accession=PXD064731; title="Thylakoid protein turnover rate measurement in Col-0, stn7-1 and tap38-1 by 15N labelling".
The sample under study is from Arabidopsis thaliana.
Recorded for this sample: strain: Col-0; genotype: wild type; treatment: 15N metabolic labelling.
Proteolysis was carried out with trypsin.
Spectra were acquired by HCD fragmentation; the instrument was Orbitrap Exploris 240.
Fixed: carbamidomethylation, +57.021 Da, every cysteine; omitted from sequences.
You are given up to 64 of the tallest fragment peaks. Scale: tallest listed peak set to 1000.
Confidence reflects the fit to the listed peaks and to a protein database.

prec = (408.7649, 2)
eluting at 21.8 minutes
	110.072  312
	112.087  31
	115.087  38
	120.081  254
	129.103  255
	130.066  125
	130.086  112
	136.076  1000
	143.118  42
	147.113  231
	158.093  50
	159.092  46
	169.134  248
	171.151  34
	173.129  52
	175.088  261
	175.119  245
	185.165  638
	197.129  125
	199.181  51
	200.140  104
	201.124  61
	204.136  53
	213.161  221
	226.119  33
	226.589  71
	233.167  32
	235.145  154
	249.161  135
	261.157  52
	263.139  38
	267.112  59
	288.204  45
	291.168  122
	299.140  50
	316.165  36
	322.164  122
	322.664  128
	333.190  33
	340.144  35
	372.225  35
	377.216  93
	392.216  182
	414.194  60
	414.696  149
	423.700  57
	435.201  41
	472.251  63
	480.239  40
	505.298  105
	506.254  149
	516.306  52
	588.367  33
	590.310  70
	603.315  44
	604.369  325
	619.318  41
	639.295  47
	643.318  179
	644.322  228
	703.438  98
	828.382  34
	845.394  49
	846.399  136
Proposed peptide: IVVITSGK (0.99)
Share of listed intensity explained: 29% | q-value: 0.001 | Neutral mass: 815.515 Da | Residues the ladder does not order: none
Assigned peaks:
147.113 y1
204.136 y2
291.168 y3
392.216 y4
505.298 y5
604.369 y6
703.438 y7
213.161 b2
129.103 y1-H2O
130.086 y1-NH3
185.165 a2